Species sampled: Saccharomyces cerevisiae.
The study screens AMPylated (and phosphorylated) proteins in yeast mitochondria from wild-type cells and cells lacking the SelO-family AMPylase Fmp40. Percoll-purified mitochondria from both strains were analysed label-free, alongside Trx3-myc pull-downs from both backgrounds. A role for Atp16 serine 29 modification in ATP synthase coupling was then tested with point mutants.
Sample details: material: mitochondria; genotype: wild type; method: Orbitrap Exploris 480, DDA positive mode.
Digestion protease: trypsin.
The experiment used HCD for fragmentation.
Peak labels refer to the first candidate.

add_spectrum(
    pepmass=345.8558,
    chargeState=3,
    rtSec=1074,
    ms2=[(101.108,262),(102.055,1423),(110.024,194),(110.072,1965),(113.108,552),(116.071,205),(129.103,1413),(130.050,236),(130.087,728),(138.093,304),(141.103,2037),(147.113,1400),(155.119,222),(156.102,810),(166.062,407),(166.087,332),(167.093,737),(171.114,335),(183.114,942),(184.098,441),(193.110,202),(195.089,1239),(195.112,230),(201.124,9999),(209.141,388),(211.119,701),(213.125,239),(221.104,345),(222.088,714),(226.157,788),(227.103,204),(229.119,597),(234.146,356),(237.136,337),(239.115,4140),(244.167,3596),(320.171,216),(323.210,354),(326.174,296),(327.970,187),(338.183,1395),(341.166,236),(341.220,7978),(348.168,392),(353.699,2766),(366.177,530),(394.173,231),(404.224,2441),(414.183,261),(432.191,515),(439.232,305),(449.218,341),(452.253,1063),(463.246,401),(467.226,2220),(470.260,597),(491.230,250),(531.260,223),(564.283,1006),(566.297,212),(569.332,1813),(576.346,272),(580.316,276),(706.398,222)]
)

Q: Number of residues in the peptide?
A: It has 9 residues.

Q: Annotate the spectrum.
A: imm. K (101.108) | imm. E (102.055) | imm. H (110.072) | y1-H2O (129.103) | y1-NH3 (130.087) | y1 (147.113) | y3++ (171.114) | int. PP (195.112) | a2 (201.124) | int. HV-CO (209.141) | int. TH-CO (211.119) | int. TH-H2O (221.104) | y2-H2O (226.157) | int. EP (227.103) | b2 (229.119) | int. HV (237.136) | int. TH (239.115) | y2 (244.167) | int. THV-H2O (320.171) | y3-H2O (323.210) | int. VEP (326.174) | int. THV (338.183) | y3 (341.220) | b6++ (348.168) | y6++ (353.699) | int. HVE (366.177) | y7++ (404.224) | a4 (439.232) | b4-H2O (449.218) | y4-H2O (452.253) | b4 (467.226) | y4 (470.260) | b5 (566.297) | y5 (569.332) | y6 (706.398)

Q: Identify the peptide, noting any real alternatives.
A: DLTHVEPPK (confidence 0.99)